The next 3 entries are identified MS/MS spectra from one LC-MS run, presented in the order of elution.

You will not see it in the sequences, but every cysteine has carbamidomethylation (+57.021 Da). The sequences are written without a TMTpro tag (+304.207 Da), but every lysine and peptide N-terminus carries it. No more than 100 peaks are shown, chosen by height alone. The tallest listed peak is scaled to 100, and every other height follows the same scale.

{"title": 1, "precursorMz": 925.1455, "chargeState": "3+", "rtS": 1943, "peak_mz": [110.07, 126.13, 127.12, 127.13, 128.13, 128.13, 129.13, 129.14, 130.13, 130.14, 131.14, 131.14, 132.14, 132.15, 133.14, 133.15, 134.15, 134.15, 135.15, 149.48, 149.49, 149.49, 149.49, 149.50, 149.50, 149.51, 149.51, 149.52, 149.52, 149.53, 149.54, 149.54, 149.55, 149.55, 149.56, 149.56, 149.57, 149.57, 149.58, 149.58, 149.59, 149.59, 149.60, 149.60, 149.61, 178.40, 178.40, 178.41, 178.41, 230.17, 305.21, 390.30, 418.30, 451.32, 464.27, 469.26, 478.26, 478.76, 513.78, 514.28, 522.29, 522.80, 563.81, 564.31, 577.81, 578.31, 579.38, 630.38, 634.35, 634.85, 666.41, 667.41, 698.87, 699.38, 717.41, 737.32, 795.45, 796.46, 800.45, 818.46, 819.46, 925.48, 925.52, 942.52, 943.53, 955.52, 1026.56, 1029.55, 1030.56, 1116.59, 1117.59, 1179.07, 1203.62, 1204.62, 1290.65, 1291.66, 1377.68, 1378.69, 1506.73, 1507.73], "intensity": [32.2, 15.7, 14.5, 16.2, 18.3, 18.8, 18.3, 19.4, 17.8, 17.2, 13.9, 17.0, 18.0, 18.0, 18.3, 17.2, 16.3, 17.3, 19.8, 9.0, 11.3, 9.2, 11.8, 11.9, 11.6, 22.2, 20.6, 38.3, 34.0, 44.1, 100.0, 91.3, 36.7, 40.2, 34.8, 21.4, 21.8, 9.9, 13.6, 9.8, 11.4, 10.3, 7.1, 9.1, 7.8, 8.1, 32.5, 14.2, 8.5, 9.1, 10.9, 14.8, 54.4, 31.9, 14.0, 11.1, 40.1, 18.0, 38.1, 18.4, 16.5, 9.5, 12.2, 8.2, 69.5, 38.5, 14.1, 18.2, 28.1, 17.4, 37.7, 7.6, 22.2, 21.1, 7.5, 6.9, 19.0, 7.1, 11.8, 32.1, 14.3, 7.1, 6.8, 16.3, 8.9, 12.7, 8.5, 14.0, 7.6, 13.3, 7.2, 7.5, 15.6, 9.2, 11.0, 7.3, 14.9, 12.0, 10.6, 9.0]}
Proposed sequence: IPDSTHAQLESSSSSFESQK
Match confidence: confident
Next best: -
Formula: C106[13C]14H191N27[15N]4O43; Error: +3.0 ppm
Marked peaks:
110.07,immonium H
126.13,reporter ion
127.12,reporter ion
127.13,reporter ion
128.13,reporter ion
128.13,reporter ion
129.13,reporter ion
129.14,reporter ion
130.13,reporter ion
130.14,reporter ion
131.14,reporter ion
131.14,reporter ion
132.14,reporter ion
132.15,reporter ion
133.14,reporter ion
133.15,reporter ion
134.15,reporter ion
134.15,reporter ion
135.15,reporter ion
305.21,whole tag
390.30,a1
418.30,b1
451.32,y1
469.26,b6-H2O^2
478.26,b6^2
478.76,b6^2 isotope
513.78,b7^2
514.28,b7^2 isotope
577.81,b8^2
578.31,b8^2 isotope
579.38,y2
630.38,b3
634.35,b9^2
634.85,b9^2 isotope
666.41,y3
667.41,y3 isotope
698.87,b10^2
699.38,b10^2 isotope
717.41,b4
795.45,y4
796.46,y4 isotope
800.45,b5-H2O
818.46,b5
819.46,b5 isotope
942.52,y5
943.53,y5 isotope
955.52,b6
1026.56,b7
1029.55,y6
1030.56,y6 isotope
1116.59,y7
1117.59,y7 isotope
1203.62,y8
1204.62,y8 isotope
1290.65,y9
1291.66,y9 isotope
1377.68,y10
1378.69,y10 isotope
1506.73,y11
1507.73,y11 isotope

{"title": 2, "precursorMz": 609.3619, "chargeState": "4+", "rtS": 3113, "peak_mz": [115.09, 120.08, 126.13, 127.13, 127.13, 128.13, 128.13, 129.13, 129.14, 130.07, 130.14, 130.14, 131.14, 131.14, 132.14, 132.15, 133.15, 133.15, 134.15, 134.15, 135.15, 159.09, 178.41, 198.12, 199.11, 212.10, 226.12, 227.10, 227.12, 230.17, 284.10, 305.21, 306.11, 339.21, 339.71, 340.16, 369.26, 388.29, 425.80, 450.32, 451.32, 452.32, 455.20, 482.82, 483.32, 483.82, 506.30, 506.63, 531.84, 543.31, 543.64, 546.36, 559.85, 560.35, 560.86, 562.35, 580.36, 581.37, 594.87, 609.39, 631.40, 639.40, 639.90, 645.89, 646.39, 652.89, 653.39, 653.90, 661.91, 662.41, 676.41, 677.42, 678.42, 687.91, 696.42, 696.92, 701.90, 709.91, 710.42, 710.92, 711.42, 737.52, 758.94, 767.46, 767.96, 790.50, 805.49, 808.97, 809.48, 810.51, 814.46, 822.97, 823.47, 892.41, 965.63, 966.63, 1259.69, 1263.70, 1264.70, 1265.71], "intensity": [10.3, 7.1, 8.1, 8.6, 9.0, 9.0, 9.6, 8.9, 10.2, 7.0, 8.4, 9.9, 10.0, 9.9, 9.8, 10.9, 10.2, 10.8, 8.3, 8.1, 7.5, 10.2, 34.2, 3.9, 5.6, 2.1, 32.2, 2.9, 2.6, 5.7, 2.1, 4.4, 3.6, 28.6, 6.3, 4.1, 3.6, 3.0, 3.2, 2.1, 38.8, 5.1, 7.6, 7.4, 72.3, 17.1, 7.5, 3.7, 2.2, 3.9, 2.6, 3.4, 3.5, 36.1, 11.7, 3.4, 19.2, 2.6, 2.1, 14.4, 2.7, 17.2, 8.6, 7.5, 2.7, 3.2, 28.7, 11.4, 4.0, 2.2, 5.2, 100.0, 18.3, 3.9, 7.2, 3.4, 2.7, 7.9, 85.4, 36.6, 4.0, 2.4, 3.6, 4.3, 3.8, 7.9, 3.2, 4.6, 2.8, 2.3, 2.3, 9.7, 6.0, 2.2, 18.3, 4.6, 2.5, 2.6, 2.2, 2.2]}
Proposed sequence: KLDPGWNPQIPEK
Match confidence: confident
Next best: -
Formula: C94[13C]21H183N21[15N]6O29; Error: -0.7 ppm
Marked peaks:
126.13,reporter ion
127.13,reporter ion
127.13,reporter ion
128.13,reporter ion
128.13,reporter ion
129.13,reporter ion
129.14,reporter ion
130.14,reporter ion
130.14,reporter ion
131.14,reporter ion
131.14,reporter ion
132.14,reporter ion
132.15,reporter ion
133.15,reporter ion
133.15,reporter ion
134.15,reporter ion
134.15,reporter ion
135.15,reporter ion
159.09,immonium W
198.12,PQ-CO internal
199.11,PE-CO internal
212.10,NP internal
226.12,PQ internal
227.10,PE internal
227.12,PQ internal isotope
305.21,whole tag
339.21,y3^2
339.71,y3^2 isotope
340.16,NPQ internal
369.26,b1^2
425.80,b2^2
451.32,y1
452.32,y1 isotope
455.20,PGWN internal
483.32,b3^2
483.82,b3^2 isotope
531.84,b4^2
560.35,b5^2
560.86,b5^2 isotope
562.35,y2-H2O
580.36,y2
581.37,y2 isotope
653.39,b6^2
653.90,b6^2 isotope
677.42,y3
678.42,y3 isotope
701.90,b7-NH3^2
710.42,b7^2
710.92,b7^2 isotope
711.42,b7^2 2nd isotope
737.52,b1
758.94,b8^2
790.50,y4
814.46,b9-NH3^2
822.97,b9^2
823.47,b9^2 isotope
965.63,b3
966.63,b3 isotope

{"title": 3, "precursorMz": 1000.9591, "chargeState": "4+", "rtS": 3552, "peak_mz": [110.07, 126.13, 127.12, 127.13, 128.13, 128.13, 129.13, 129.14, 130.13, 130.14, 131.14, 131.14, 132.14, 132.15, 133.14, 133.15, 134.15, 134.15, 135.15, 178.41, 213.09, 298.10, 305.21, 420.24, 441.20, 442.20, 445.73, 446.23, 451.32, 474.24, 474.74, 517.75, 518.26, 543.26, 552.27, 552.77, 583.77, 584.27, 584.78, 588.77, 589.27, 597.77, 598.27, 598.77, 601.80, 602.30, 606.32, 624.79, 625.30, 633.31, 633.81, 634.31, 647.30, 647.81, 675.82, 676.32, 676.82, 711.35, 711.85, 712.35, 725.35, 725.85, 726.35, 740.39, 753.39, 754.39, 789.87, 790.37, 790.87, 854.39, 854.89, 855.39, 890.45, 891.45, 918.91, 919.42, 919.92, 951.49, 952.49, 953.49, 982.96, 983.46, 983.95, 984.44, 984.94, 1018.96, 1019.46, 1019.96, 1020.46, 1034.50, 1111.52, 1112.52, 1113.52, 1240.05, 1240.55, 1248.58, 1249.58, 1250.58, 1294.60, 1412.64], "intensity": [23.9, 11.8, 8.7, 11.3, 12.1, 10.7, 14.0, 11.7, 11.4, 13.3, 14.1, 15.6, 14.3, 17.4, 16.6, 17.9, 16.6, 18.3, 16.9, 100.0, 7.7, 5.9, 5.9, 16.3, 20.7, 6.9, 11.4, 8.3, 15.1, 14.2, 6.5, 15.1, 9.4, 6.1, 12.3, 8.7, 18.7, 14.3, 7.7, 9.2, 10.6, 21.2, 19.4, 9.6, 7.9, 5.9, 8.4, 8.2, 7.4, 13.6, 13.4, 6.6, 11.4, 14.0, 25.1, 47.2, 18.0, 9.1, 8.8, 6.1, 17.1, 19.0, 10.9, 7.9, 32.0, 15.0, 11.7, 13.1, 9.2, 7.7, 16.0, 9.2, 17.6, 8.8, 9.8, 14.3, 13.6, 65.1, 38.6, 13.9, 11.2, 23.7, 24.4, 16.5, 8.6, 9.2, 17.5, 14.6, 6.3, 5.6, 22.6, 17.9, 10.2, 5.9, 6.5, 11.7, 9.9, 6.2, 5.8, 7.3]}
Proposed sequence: DWFHGSCVGVEEEEAPDIDIYHCPNCEK
Match confidence: confident
Next best: -
Formula: C161[13C]14H256N40[15N]4O57S3; Error: +1.8 ppm
Marked peaks:
110.07,immonium H
126.13,reporter ion
127.12,reporter ion
127.13,reporter ion
128.13,reporter ion
128.13,reporter ion
129.13,reporter ion
129.14,reporter ion
130.13,reporter ion
130.14,reporter ion
131.14,reporter ion
131.14,reporter ion
132.14,reporter ion
132.15,reporter ion
133.14,reporter ion
133.15,reporter ion
134.15,reporter ion
134.15,reporter ion
135.15,reporter ion
213.09,PD internal
298.10,HC internal
305.21,whole tag
420.24,b1
441.20,PDID internal
442.20,PDID internal isotope
445.73,b4^2
446.23,b4^2 isotope
451.32,y1
474.24,b5^2
474.74,b5^2 isotope
517.75,b6^2
518.26,b6^2 isotope
588.77,b7-H2O^2
589.27,b7-H2O^2 isotope
597.77,b7^2
598.27,b7^2 isotope
598.77,b7^2 2nd isotope
606.32,b2
624.79,y7^2
625.30,y7^2 isotope
647.30,b8^2
647.81,b8^2 isotope
675.82,b9^2
725.35,b10^2
725.85,b10^2 isotope
726.35,b10^2 2nd isotope
740.39,y3
753.39,b3
754.39,b3 isotope
789.87,b11^2
790.37,b11^2 isotope
790.87,b11^2 2nd isotope
854.39,b12^2
890.45,b4
891.45,b4 isotope
918.91,b13^2
919.42,b13^2 isotope
919.92,b13^2 2nd isotope
951.49,y5
952.49,y5 isotope
953.49,y5 2nd isotope
982.96,y13^2
983.46,y13^2 isotope
1034.50,b6
1111.52,y6
1112.52,y6 isotope
1113.52,y6 2nd isotope
1248.58,y7
1249.58,y7 isotope
1250.58,y7 2nd isotope

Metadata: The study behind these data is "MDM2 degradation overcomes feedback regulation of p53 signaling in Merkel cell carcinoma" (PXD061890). Origin (species): Homo sapiens. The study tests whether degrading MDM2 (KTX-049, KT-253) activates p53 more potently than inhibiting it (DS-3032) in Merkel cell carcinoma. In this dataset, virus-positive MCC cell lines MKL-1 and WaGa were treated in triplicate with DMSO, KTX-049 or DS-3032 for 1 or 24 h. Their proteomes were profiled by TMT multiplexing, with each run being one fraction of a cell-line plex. The enzyme used for digestion was trypsin. The fragmentation method was HCD, and the measurements were made on Orbitrap Fusion Lumos.